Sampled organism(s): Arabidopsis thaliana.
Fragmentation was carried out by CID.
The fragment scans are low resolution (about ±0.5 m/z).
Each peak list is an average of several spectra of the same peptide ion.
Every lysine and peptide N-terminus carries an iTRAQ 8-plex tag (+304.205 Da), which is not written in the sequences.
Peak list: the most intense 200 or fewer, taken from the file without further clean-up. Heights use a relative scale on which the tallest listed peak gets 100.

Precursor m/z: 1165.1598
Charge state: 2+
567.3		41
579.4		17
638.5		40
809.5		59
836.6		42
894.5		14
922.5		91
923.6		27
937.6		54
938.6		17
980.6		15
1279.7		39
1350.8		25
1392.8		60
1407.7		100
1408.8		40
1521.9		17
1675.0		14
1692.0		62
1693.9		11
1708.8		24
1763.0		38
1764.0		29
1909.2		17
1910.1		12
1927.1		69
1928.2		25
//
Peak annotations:
836.6,y5
937.6,y6 +T
1350.8,y9 +WNL
1407.7,y10 +G
1692.0,y13 +GNL
1763.0,y14 +A
567.3,b2 +VY
638.5,b3 +A
809.5,b5 +GN
922.5,b6 +L
1279.7,b9 +GWN
1392.8,b10 +L
1708.8,b13 +TSQ
1675.0,y13-NH3
894.5,a6
923.6,b6 M+1
938.6,y6 M+1
1408.8,y10 M+1
1764.0,y14 M+1
Rank 1: VYAGNLGWNLTSQGLK
Chance of being right: 99%
Competing matches: none found
Mods: only the fixed ones | Chemical formula: C92[13C]14H169N27[15N]2O29 | Matched intensity: 82% | Cleavages seen: 9 of 15 | Source protein: RNA-binding protein CP33, chloroplastic (CP33, Q39061) | Protein positions: 221-236